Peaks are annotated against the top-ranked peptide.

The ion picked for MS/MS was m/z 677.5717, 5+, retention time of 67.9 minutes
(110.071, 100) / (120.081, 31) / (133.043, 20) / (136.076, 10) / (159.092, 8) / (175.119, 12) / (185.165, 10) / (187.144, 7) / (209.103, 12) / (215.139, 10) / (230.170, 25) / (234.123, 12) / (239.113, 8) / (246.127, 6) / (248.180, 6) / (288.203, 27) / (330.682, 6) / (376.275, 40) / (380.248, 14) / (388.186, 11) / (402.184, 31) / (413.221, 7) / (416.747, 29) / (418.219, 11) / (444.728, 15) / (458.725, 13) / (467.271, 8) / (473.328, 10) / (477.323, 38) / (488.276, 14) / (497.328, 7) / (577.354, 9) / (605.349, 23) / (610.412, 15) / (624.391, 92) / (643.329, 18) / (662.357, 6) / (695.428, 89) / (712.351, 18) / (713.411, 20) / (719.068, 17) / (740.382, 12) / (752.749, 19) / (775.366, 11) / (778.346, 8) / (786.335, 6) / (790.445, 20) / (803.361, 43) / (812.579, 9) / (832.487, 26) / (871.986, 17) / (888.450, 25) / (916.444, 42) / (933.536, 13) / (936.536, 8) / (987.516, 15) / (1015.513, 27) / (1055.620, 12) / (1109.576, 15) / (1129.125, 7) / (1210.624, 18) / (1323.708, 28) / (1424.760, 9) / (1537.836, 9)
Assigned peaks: 110.071 immonium H | 120.081 immonium F | 133.043 immonium C(cam) | 187.144 int(LT-CO) | 209.103 int(HA) | 215.139 int(LT) | 230.170 tag ion | 234.123 a2+ | 239.113 int(TH) | 376.275 y1+ | 402.184 b6++ | 416.747 y5++ | 418.219 b3+ | 458.725 b7++ | 467.271 y6++ | 477.323 y2+ | 624.391 y3+ | 643.329 b5+ | 695.428 y4+ | 719.068 y18+++ | 752.749 y19+++ | 775.366 a6+ | 786.335 b6-NH3+ | 790.445 y20+++ | 803.361 b6+ | 832.487 y5+ | 888.450 a7+ | 916.444 b7+ | 933.536 y6+ | 987.516 a8+ | 1015.513 b8+
Possible identities:
1) NFRPQC[+57.0215]IVLTGGPMTRPALLDITHAFTK[+229.1629] - fairly high
Modified residues: carbamidomethylation on C6 and a TMT 6/10/11-plex tag on K28
Share of listed intensity explained: 68%
Bond coverage: 13 of 27
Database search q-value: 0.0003
Protein match: Solute carrier family 12 member 1 (Slc12a1, P55014)
Location: 675-702
Neutral mass: 3382.822 Da
Order not shown by the fragments: N1-R3, P4-Q5, G11-I22

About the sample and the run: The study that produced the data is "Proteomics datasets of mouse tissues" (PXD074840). Source species: Mus musculus. Recorded for this sample: strain: C57BL/6N; sex: male and female mixed in TMT set. The peptides come from proteins digested with trypsin. Spectra were acquired by HCD fragmentation; the instrument was Orbitrap Exploris 240.